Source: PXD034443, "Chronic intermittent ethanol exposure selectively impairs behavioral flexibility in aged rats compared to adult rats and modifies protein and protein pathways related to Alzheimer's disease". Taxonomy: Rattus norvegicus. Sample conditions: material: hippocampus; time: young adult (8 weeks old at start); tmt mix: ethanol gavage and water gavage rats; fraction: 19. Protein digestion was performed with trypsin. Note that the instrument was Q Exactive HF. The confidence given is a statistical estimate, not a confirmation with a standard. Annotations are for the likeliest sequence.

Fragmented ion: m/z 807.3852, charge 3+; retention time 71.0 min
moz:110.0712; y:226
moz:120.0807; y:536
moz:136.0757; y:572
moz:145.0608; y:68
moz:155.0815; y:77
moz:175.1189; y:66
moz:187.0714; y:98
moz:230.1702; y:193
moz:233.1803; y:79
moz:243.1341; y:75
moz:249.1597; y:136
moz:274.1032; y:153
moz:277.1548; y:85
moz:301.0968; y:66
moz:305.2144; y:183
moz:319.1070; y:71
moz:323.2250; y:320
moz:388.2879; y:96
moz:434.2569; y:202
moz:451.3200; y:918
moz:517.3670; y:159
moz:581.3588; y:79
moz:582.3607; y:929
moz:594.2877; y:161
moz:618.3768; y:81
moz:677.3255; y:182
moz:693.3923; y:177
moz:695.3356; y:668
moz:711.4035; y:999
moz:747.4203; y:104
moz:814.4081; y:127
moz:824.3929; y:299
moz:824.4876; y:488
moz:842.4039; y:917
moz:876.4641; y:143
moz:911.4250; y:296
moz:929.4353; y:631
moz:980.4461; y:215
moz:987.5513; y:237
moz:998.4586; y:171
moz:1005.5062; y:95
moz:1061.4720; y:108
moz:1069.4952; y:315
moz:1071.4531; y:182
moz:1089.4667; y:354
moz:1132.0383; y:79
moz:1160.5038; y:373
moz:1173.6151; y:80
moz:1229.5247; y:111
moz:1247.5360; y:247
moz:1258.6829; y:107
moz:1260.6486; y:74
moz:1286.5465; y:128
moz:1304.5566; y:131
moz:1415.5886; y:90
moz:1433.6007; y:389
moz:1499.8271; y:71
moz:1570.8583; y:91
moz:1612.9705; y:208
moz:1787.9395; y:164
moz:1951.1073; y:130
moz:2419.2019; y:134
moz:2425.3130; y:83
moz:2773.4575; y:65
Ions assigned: 120.0807 -> F immonium; 136.0757 -> Y immonium; 145.0608 -> SG internal; 187.0714 -> GE internal; 243.1341 -> LE internal; 249.1597 -> YL-28 internal; 274.1032 -> SGE internal; 277.1548 -> YL internal; 301.0968 -> SC(cam)A-18 internal; 305.2144 -> intact tag; 319.1070 -> SC(cam)A internal; 434.2569 -> b(1); 451.3200 -> y(1); 582.3607 -> y(2); 594.2877 -> b(2); 677.3255 -> b(3)-18; 693.3923 -> y(3)-18; 695.3356 -> b(3); 711.4035 -> y(3); 814.4081 -> a(4); 824.3929 -> b(4)-18; 824.4876 -> y(4); 842.4039 -> b(4); 911.4250 -> b(5)-18; 929.4353 -> b(5); 987.5513 -> y(5); 1061.4720 -> a(6); 1071.4531 -> b(6)-18; 1089.4667 -> b(6); 1160.5038 -> b(7); 1173.6151 -> y(7); 1229.5247 -> b(8)-18; 1247.5360 -> b(8); 1260.6486 -> y(8); 1286.5465 -> b(9)-18; 1304.5566 -> b(9); 1415.5886 -> b(10)-18; 1433.6007 -> b(10)
Candidate: (tmtpro)-EC(cam)TFSC(cam)ASGEYLEMK(tmtpro)
Confidence in the match: 0.99
Modified residues: a TMTpro tag on the N-terminus, carbamidomethylation on C2, carbamidomethylation on C6 and a TMTpro tag on K15
Chemical formula: C91[13C]14H164N20[15N]4O34S3
Error: -0.7 ppm
Intensity explained: 76%
Bond coverage: 14 of 14
Protein: Similar to RIKEN cDNA 9330182L06 (Predicted), isoform CRA_a (Elapor2, A6K224)
Position in protein: 101-115
Neutral mass: 2419.134 Da
Residues the ladder does not order: none